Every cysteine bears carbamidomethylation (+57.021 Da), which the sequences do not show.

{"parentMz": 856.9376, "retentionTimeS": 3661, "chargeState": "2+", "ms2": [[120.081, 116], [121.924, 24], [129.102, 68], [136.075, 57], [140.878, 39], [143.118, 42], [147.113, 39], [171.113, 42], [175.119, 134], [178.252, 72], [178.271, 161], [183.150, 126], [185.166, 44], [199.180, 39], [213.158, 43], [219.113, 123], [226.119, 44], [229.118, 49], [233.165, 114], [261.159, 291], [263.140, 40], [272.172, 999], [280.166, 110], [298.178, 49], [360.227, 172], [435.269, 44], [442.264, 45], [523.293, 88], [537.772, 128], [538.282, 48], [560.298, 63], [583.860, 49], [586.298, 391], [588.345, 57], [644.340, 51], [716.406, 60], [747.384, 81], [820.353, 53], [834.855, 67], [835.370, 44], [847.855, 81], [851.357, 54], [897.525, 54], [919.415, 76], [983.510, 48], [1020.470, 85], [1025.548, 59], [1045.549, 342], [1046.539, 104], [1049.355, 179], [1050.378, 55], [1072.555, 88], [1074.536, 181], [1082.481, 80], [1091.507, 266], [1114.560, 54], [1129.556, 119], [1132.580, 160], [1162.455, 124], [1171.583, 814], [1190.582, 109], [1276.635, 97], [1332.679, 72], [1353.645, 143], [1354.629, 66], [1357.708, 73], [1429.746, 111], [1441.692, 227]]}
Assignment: FLVYVANFDEKDPR [confident, 99%]
Calculated mass: 1711.8570 Da
Matched intensity: 35%
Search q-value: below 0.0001
Protein match: Rab GDP dissociation inhibitor beta (Gdi2, Q61598)
Observed mass: 1711.861 Da
Peak annotations: 175.119 (y1), 272.172 (y2), 644.340 (y5), 1020.470 (y8), 1091.507 (y9), 1190.582 (y10), 1353.645 (y11), 261.159 (b2), 360.227 (b3), 523.293 (b4), 1441.692 (b12), 233.165 (a2), 120.081 (imm. F), 136.075 (imm. Y)

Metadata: The material is from Mus musculus. The study profiles the protein composition of 80S monosomes purified from nine adult mouse tissues to look for tissue-specific ribosome heterogeneity. It also profiles testes at 1, 2, 3 and 4 weeks after birth to follow ribosome composition during testis development. Sample details: material: kidney; time: adult; extract: 80S ribosome (monosome) proteins. Peptides were generated by digestion with trypsin. Acquisition: HCD on Orbitrap Fusion Lumos.